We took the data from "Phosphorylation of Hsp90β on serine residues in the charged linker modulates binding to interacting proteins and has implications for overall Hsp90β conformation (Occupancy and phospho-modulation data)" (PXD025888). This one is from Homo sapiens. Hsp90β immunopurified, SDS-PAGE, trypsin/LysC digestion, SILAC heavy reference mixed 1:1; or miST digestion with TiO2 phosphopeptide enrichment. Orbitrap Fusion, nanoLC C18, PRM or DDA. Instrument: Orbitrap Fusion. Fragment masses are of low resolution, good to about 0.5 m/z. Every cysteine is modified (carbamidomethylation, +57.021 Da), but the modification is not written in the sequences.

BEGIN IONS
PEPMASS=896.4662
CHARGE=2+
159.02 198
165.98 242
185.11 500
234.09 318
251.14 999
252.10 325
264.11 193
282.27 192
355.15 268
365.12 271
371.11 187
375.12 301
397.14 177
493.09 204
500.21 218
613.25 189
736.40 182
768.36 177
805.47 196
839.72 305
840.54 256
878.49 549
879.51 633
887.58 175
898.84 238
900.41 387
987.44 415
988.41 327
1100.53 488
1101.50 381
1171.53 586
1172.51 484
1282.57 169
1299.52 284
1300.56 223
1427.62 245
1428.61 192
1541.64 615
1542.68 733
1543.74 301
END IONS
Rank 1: LHNQQALSSSIEEGLR[Label:13C(6)15N(4)]
Conf.: 99%
PTMs: a heavy SILAC label on R16; Formula: C68[13C]6H124N20[15N]4O27; Monoisotopic mass: 1790.9150 Da; Mass error: +1.6 ppm; Explained intensity: 65%; Backbone bonds with an ion: 11 of 15; Protein match: E3 ubiquitin-protein ligase RING1 (RING1, Q06587); Position in protein: 131-146; Protein's organism: Homo sapiens; Measured neutral mass: 1790.918 Da
Peaks accounted for:
251.14,b2
1542.68,y14 isotope
1541.64,y14
1171.53,y11
185.11,y1
1100.53,y10
1172.51,y11 isotope
987.44,y9
900.41,y8
1101.50,y10 isotope
988.41,y9 isotope
839.72,y15²⁺
1299.52,y12
365.12,b3
355.15,y3
1427.62,y13
1300.56,y12 isotope
493.09,b4
805.47,b7
1428.61,y13 isotope
613.25,y5
887.58,p-H2O²⁺
1282.57,y12-NH3